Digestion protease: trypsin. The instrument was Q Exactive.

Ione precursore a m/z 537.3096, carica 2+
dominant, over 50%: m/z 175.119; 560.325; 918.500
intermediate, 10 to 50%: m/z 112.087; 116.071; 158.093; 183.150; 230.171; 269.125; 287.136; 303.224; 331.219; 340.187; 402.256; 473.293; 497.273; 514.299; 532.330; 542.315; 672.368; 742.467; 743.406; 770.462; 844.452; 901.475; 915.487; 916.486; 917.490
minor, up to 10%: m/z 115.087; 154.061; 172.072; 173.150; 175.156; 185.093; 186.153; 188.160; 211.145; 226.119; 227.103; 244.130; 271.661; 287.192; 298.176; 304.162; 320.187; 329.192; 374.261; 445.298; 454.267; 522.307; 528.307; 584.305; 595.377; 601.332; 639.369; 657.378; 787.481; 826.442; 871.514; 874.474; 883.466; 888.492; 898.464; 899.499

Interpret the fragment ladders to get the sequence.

The precursor ion (m/z 537.3096, charge 2+) has a neutral mass of 1072.605 Da.

y-ion ladder, read starting at the C-terminus, from H2O plus a proton (19.018):
y1 175.119: +156.101 = R
y2 304.162: +129.043 = E
y4 514.299: +210.137 = a gap consistent with L/I + P
y5 601.332: +87.033 = S
y6 672.368: +71.036 = A
y7 743.406: +71.038 = A
Remainder from the last y ion to MH+: 330.21 = T with the terminal +229.16

b ladder from the N-terminus, baseline proton = 1.007:
b1 331.219: +330.212 = T with the terminal +229.16
b2 402.256: +71.037 = A
b3 473.293: +71.037 = A
b4 560.325: +87.032 = S
b5 657.378: +97.053 = P
b6 770.462: +113.084 = L/I
b7 899.499: +129.037 = E
Spacing between the final b ion and MH+ minus water: 156.10 = R

The peptide in the match is (tmt)-TAASPIER, at 1072.608 Da by calculation. The ladders do not distinguish L from I.

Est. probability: 99%
Peak identities:
imm R-NH3	112.087
y1-NH3	158.093
y1	175.119
int. PI-CO	183.150
int. SP	185.093
int. PI	211.145
intact tag	230.171
y2-NH3	287.136
int. SPI	298.176
a1	303.224
y2	304.162
b1	331.219
int. PIE	340.187
a2	374.261
b2	402.256
a3	445.298
b3	473.293
y4-NH3	497.273
y4	514.299
parent-H2O^2	528.307
a4	532.330
b4-H2O	542.315
b4	560.325
y5-NH3	584.305
y5	601.332
b5-H2O	639.369
b5	657.378
y6	672.368
a6	742.467
y7	743.406
b6	770.462
a7	871.514
b7	899.499